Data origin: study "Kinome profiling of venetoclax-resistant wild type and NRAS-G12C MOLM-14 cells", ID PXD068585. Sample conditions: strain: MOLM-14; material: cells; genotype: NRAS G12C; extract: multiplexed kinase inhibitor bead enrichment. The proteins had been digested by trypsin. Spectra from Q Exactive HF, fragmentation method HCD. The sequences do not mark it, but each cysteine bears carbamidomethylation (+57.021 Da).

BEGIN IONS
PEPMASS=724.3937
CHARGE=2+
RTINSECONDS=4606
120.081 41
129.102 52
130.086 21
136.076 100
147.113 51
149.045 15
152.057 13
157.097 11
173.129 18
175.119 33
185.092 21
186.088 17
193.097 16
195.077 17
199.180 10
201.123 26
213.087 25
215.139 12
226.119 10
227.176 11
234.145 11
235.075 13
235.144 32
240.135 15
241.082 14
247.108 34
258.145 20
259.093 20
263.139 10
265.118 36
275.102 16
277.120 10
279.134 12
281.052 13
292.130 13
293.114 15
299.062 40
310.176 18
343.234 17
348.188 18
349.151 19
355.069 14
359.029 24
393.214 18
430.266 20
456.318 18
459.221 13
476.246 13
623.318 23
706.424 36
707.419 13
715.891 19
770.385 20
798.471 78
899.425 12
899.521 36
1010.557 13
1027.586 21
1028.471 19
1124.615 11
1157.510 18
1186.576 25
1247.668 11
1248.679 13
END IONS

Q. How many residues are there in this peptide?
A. It has 14 residues.

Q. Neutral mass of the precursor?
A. Neutral mass: 1446.773 Da; formula: (m/z − 1.00728) × 2.

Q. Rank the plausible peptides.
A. ISGYQTPTGLSPVK [0.99]

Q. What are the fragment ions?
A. immonium Y = 136.076, y8 = 798.471, y1-H2O = 129.102, y1 = 147.113, y9 = 899.521, b2 = 201.123, y1-NH3 = 130.086, y10 = 1027.586, b3 = 258.145, y4 = 430.266, internal GYQ = 349.151, a2 = 173.129, y3 = 343.234, b3-H2O = 240.135, y10-NH3 = 1010.557, y12 iso1 = 1248.679, y12 = 1247.668

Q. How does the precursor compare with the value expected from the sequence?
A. The calculated m/z comes out at 724.3932, for an error of +0.7 ppm.

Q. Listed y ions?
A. y1, y3, y4, y8, y9, y10 and y12.

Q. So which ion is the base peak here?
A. mz=136.076; ion=immonium Y; description=the immonium ion of tyrosine